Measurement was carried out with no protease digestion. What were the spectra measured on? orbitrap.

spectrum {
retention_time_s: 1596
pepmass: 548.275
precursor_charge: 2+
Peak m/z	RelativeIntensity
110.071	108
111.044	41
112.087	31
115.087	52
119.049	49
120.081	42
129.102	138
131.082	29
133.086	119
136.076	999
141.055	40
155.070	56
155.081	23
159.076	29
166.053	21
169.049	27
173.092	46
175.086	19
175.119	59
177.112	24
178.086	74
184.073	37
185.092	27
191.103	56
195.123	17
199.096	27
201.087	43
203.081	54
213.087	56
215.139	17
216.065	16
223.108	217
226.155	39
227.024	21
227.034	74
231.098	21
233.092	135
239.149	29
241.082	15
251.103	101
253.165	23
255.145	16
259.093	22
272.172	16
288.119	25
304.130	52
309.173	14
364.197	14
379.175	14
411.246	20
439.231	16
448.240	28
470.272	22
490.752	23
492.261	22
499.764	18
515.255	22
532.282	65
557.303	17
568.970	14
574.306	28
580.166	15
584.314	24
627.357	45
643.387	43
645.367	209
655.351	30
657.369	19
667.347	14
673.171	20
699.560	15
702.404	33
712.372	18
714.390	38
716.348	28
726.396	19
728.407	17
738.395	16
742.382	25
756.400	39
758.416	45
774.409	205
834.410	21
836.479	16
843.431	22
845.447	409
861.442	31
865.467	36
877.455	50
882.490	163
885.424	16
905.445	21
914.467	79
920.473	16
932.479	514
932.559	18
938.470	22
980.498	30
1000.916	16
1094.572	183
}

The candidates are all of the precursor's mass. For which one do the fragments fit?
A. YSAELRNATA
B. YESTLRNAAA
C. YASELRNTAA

Answer: A

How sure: 0.99
Peak assignments: 112.087 -> imm(R-NH3), 131.082 -> internal-SA-CO, 136.076 -> imm(Y), 159.076 -> internal-SA, 173.092 -> y2-H2O, 191.103 -> y2, 201.087 -> internal-AE, 223.108 -> a2, 233.092 -> b2-H2O, 251.103 -> b2, 288.119 -> internal-SAE, 304.130 -> b3-H2O, 470.272 -> internal-AELR, 515.255 -> y5-NH3, 532.282 -> y5, 627.357 -> y6-H2O, 645.367 -> y6, 756.400 -> y7-H2O, 774.409 -> y7, 834.410 -> b7, 845.447 -> y8, 877.455 -> a8, 905.445 -> b8, 914.467 -> y9-H2O, 932.479 -> y9